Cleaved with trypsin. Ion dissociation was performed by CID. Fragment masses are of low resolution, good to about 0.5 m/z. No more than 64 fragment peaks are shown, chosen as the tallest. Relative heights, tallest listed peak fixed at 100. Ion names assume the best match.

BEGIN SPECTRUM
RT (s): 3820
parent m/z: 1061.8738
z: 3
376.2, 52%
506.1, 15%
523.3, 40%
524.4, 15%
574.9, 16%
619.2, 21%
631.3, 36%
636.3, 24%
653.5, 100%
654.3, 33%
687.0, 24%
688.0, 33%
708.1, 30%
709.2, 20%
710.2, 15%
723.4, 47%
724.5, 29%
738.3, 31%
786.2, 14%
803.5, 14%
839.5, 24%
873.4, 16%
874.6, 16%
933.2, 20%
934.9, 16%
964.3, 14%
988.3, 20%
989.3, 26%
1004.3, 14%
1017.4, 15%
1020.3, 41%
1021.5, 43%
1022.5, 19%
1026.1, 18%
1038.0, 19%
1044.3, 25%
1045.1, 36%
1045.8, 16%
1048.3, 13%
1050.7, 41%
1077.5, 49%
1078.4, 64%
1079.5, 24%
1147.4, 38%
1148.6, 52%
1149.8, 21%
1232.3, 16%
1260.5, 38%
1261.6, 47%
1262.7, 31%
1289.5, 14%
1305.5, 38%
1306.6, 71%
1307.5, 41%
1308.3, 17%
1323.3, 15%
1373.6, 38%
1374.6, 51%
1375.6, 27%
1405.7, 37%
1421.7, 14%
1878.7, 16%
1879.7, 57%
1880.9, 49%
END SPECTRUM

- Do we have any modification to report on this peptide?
  Yes, namely a TMT 6/10/11-plex tag on the N-terminus and a TMT 6/10/11-plex tag on K25.

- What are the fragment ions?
  376.2 y1 +K[+229.1629] | 523.3 y2 +F | 636.3 y3 +L | 723.4 y4 +S | 1077.5 y8 | 1305.5 y10 +PM | 653.5 y10^2+ | 786.2 b5 | 1048.3 b7 +FD | 1147.4 b8 +V | 1260.5 b9 +I | 1373.6 b10 +I | 1878.7 b15 | 988.3 b16^2+ +P | 873.4 b14-H2O^2+ | 1045.1 b17-H2O^2+ | 524.4 y2 iso1 | 724.5 y4 iso1

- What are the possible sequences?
  [+229.1629]-QNQDAFDVIITDSSDPMGPAESLFK[+229.1629] (0.99)

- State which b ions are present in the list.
  b5, b7, b8, b9, b10, b15 and b16.

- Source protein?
  Spermidine synthase (SRM, P19623), residues 162 to 186.